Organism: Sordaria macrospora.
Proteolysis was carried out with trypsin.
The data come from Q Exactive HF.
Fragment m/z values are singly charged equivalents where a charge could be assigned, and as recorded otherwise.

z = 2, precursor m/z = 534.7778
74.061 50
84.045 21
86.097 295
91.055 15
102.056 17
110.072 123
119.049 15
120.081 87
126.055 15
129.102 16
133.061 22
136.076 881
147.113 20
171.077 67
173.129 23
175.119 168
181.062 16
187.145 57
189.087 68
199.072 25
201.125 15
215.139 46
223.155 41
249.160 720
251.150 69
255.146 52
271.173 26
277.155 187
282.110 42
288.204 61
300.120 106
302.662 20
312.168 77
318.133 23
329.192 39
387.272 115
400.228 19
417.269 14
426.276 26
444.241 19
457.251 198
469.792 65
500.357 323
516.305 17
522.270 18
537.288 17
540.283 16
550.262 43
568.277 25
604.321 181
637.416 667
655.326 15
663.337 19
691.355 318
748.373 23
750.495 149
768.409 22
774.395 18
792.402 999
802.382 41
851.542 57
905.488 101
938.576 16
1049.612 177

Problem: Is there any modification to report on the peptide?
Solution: No, none.

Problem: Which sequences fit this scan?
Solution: YLTSFGAGPR
How sure: secure, 99%

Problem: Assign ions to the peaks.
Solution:
175.119: y1
329.192: y3
400.228: y4
457.251: y5
604.321: y6
302.662: y6^2
691.355: y7
792.402: y8
905.488: y9
277.155: b2
255.146: y2-NH3
312.168: y3-NH3
774.395: y8-H2O
444.241: y9-H2O^2
249.160: a2
171.077: int. TS-H2O
187.145: int. LT-CO
189.087: int. TS
215.139: int. LT
74.061: imm. T
86.097: imm. L/I
120.081: imm. F
136.076: imm. Y